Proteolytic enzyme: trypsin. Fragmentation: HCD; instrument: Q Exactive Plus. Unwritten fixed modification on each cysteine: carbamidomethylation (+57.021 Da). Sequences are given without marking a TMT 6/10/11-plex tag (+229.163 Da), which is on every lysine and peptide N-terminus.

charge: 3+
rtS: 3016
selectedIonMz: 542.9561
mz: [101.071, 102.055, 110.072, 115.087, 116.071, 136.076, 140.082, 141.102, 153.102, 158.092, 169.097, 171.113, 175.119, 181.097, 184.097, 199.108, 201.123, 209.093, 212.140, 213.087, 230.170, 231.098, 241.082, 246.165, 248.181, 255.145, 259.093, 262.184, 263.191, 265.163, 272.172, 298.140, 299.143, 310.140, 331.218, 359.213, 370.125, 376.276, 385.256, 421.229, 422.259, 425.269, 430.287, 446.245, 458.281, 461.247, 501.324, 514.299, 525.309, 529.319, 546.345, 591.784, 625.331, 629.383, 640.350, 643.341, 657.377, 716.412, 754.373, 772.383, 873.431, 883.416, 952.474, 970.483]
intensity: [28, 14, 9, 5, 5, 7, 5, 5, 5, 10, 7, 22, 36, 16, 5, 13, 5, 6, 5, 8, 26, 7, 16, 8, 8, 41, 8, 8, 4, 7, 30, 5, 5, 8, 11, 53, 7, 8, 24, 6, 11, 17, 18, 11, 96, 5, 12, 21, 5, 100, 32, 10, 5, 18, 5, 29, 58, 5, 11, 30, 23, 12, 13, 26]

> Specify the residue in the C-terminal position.
Arginine (R)

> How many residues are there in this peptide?
12 residues in total.

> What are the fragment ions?
175.119 y1, 272.172 y2, 385.256 y3, 514.299 y4, 643.341 y5, 772.383 y6, 873.431 y7, 970.483 y8, 359.213 b1, 458.281 b2, 529.319 b3, 657.377 b4, 158.092 y1-NH3, 255.145 y2-NH3, 625.331 y5-H2O, 754.373 y6-H2O, 952.474 y8-H2O, 640.350 b4-NH3, 331.218 a1, 430.287 a2, 501.324 a3, 629.383 a4, 171.113 internal-VA, 181.097 internal-PT-H2O, 199.108 internal-PT, 213.087 internal-TE-H2O, 231.098 internal-TE, 241.082 internal-EE-H2O, 259.093 internal-EE, 101.071 imm. Q, 102.055 imm. E, 230.170 cleaved tag

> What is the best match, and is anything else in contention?
EVAQPTEEELPR, firm, 99%